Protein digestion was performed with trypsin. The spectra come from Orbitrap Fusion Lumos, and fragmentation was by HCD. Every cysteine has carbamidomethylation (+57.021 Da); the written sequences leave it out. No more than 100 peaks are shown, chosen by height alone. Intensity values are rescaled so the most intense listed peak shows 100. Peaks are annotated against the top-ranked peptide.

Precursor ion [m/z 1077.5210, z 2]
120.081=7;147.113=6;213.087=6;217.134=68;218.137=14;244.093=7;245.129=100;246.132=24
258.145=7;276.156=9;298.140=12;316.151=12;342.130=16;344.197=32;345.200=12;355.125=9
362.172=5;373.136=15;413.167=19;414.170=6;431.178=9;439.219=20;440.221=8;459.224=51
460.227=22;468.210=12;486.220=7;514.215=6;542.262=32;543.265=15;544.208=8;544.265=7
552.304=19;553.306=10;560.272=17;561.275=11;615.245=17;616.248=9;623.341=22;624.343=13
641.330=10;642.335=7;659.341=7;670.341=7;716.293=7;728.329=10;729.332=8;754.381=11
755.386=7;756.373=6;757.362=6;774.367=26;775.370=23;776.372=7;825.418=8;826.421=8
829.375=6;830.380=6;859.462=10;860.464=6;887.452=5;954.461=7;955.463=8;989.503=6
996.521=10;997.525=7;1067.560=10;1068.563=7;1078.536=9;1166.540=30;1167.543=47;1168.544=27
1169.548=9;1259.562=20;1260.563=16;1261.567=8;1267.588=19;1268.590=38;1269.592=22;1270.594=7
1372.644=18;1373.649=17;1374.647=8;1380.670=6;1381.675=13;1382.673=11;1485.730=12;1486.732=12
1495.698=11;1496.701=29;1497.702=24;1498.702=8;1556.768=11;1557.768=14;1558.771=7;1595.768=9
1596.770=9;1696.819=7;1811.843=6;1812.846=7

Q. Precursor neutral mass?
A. 2153.027 Da, i.e. (m/z − 1.00728) × 2.

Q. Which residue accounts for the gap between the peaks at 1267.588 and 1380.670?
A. The match is leucine or isoleucine (L/I): gap 113.082, residue mass 113.084.

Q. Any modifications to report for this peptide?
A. No modifications to list.

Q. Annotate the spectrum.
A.
| m/z | ion |
|---|---|
| 147.113 | y1 +K |
| 276.156 | y2 +E |
| 439.219 | y3 +Y |
| 552.304 | y4 +L |
| 623.341 | y5 +A |
| 754.381 | y6 +M |
| 825.418 | y7 +A |
| 954.461 | y8 +E |
| 1166.540 | y10 +PD |
| 1267.588 | y11 +T |
| 1380.670 | y12 +I |
| 1495.698 | y13 +D |
| 955.463 | y17++ |
| 245.129 | b2 +PF |
| 344.197 | b3 +V |
| 459.224 | b4 +D |
| 560.272 | b5 +T |
| 659.341 | b6 +V |
| 774.367 | b7 +D |
| 887.452 | b8 +I |
| 258.145 | y2-H2O |
| 542.262 | b5-H2O |
| 641.330 | b6-H2O |
| 217.134 | a2 |
| 859.462 | a8 |
| 213.087 | internal PD |
| 298.140 | internal VDT-H2O |
| 316.151 | internal VDT |
| 342.130 | internal PDE |
| 362.172 | internal FVD |
| 413.167 | internal PDEA |
| 431.178 | internal DTVD |
| 544.208 | internal PDEAM |
| 615.245 | internal PDEAMA |
| 120.081 | imm. F |
| 218.137 | a2 M+1 |
| 246.132 | b2 M+1 |
| 345.200 | b3 M+1 |
| 414.170 | internal PDEA M+1 |
| 440.221 | y3 M+1 |
| 460.227 | b4 M+1 |
| 543.265 | b5-H2O M+1 |
| 544.265 | b5-H2O M+2 |
| 553.306 | y4 M+1 |
| 561.275 | b5 M+1 |
| 616.248 | internal PDEAMA M+1 |
| 624.343 | y5 M+1 |
| 642.335 | b6-H2O M+1 |
| 755.386 | y6 M+1 |
| 775.370 | b7 M+1 |
| 776.372 | b7 M+2 |
| 860.464 | a8 M+1 |

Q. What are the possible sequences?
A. PFVDTVDITPDEAMALYEK - almost certain

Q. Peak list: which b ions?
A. b2, b3, b4, b5, b6, b7 and b8.

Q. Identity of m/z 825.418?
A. Assignment for m/z 825.418: y7, i.e. the last 7 residues (AMALYEK), charge 1+.

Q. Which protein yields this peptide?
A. DUF1599 domain-containing protein (CLI71_05480, A0A0H5B5M1), residues 89 to 107; it is shared, with other genes numbering 2.

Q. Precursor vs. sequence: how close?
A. The m/z calculates to 1077.5192, so the error is +1.7 ppm.